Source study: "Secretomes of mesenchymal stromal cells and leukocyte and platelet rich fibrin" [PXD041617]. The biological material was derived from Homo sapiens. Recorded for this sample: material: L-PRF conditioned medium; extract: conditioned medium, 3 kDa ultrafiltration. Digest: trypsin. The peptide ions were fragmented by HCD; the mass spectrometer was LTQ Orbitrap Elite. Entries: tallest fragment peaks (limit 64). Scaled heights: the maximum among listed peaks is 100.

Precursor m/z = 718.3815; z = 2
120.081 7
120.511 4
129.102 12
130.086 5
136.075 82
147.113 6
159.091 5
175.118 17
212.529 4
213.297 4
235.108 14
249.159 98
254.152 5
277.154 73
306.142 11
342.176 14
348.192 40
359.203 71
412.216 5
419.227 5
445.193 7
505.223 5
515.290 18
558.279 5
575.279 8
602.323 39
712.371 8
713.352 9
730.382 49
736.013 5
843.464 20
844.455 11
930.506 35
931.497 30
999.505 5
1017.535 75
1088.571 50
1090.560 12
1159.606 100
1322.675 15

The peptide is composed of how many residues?
A total of 14 residues.

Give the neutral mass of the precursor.
Subtract 1.00728 from the m/z and multiply the result by 2: 1434.748 Da.

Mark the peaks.
  1159.606 y12
  249.159 a2
  136.075 imm(Y)
  1017.535 y10
  277.154 b2
  359.203 y3
  1088.571 y11
  730.382 y7
  348.192 b3
  602.323 y6
  930.506 y9
  843.464 y8
  515.290 y5
  175.118 y1
  1322.675 y13
  342.176 y3-NH3
  235.108 internal YA
  306.142 internal YAA
  713.352 y7-NH3
  712.371 y7-H2O
  575.279 b6-H2O
  999.505 y10-H2O
  419.227 b4

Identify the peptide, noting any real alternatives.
{"IYAASSLQSGVPSR": "99%"}

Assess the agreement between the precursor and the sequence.
m/z calculated: 718.3806. Resulting error: +1.2 ppm.